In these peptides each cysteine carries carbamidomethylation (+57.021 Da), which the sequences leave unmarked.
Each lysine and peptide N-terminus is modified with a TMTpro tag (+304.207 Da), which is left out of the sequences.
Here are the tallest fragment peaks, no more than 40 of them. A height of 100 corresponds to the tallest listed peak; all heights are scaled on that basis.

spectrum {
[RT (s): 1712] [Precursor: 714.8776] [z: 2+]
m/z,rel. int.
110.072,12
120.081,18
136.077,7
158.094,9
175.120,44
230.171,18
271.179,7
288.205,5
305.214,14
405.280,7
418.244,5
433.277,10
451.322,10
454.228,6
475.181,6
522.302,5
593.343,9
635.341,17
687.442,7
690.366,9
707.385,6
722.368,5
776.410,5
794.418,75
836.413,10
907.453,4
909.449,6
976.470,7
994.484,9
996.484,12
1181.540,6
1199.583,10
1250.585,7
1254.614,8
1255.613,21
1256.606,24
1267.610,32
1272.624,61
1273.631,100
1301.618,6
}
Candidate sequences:
- QSDSNASFLR	99%
Mods: only the fixed ones
Monoisotopic mass: 1427.7329 Da
Precursor error: +5.4 ppm
Explained intensity: 48%
Bonds covered: 9 of 9
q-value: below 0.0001
Precursor neutral mass: 1427.741 Da
Matched peaks:
120.081 immonium F
158.094 y1-NH3
175.120 y1
271.179 y2-NH3
288.205 y2
305.214 cleaved tag
405.280 a1
418.244 y3-NH3
433.277 b1
522.302 y4
593.343 y5
635.341 b3
690.366 y6-NH3
707.385 y6
722.368 b4
776.410 y7-H2O
794.418 y7
836.413 b5
907.453 b6
909.449 y8
976.470 b7-H2O
994.484 b7
996.484 y9
1254.614 b9

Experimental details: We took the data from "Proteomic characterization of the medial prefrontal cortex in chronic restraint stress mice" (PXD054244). The sample was prepared from Mus musculus. Conditions of this sample: material: medial prefrontal cortex. The protease here was trypsin. The mass spectrometer used for acquisition was Orbitrap Fusion Lumos.